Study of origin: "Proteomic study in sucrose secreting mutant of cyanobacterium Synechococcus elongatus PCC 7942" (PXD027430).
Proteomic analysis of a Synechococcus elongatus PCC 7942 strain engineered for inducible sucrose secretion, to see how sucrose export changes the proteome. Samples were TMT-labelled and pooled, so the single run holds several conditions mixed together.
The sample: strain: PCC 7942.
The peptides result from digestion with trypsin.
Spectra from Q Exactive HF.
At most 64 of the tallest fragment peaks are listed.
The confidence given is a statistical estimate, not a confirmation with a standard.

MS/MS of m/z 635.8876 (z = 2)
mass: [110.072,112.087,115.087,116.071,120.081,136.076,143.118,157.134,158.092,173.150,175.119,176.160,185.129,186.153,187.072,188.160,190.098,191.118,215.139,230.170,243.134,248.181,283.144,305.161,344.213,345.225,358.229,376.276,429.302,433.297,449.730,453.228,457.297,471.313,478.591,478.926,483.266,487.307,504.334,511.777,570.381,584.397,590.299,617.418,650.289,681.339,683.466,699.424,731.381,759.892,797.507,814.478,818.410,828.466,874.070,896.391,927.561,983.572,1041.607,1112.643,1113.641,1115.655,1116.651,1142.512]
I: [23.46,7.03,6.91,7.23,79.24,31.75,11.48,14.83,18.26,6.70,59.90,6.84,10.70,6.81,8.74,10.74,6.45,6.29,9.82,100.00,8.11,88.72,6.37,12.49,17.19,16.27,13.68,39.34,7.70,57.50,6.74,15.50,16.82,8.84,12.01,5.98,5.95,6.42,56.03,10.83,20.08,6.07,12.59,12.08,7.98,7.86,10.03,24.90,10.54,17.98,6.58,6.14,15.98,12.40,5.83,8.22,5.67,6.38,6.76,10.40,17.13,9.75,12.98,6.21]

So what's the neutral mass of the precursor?
Taking the proton mass 1.00728 off the m/z and then multiplying by 2 gives 1269.761 Da.

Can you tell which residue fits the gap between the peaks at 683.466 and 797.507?
The gap equals 114.041 and corresponds to asparagine (N), which has a residue mass of 114.043.

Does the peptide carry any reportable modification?
Yes. Mods: a TMT 6/10/11-plex tag on the N-terminus.

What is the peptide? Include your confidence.
[+229.1629]-NILLNEGIR (prob. 99%)

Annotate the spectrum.
  230.170 tag ion
  175.119 y1
  570.381 b3
  158.092 y1-NH3
  344.213 b1
  457.297 b2
  345.225 y3
  683.466 b4
  429.302 a2
  112.087 imm R-NH3
  797.507 b5
  983.572 b7
  814.478 y7
  927.561 y8

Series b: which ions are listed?
b1, b2, b3, b4, b5 and b7.

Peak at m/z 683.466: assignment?
That's b4 at m/z 683.466, in other words the first 4 residues (NILL), charge 1+.

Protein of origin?
Photosystem II D2 protein (psbD1, P11005), residues 318 to 326 (other genes whose proteins hold it: 1).

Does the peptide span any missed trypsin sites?
There are none.